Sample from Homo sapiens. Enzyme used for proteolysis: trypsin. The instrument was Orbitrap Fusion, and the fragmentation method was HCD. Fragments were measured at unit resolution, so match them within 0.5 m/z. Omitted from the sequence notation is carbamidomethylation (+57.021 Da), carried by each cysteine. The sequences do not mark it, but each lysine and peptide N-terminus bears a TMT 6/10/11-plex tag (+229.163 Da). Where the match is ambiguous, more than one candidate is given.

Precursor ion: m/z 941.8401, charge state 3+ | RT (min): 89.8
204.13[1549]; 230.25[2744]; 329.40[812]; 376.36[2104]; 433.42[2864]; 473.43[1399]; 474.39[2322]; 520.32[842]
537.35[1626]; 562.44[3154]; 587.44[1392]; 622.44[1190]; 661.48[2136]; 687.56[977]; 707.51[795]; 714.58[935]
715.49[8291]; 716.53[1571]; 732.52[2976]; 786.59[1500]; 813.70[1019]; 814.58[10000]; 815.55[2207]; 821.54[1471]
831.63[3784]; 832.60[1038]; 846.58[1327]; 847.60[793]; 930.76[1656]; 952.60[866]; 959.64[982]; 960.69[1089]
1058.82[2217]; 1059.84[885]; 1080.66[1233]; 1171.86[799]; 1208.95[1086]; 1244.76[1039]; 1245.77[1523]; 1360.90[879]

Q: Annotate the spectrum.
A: [(376.36, "y1"), (433.42, "y2"), (562.44, "y3"), (661.48, "y4"), (732.52, "y5"), (831.63, "y6"), (930.76, "y7"), (1058.82, "y8"), (1360.90, "y11"), (474.39, "b2"), (587.44, "b3"), (715.49, "b4"), (814.58, "b5"), (714.58, "y5-H2O"), (813.70, "y6-H2O"), (1171.86, "y9-H2O"), (786.59, "a5"), (716.53, "b4 iso1"), (815.55, "b5 iso1"), (832.60, "y6 iso1"), (1059.84, "y8 iso1")]

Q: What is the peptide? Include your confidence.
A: EDIQVPPGNGNIGNMQVVAVEGK 99%

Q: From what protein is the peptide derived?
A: Acyl-CoA-binding domain-containing protein 5 (ACBD5, Q5T8D3), residues 352 to 374.

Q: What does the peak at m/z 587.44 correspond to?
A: The annotation at m/z 587.44 is b3, which stands for the first 3 residues (EDI), charge 1+.

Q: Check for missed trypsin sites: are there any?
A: None present.

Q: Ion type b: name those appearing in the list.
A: b2, b3, b4 and b5.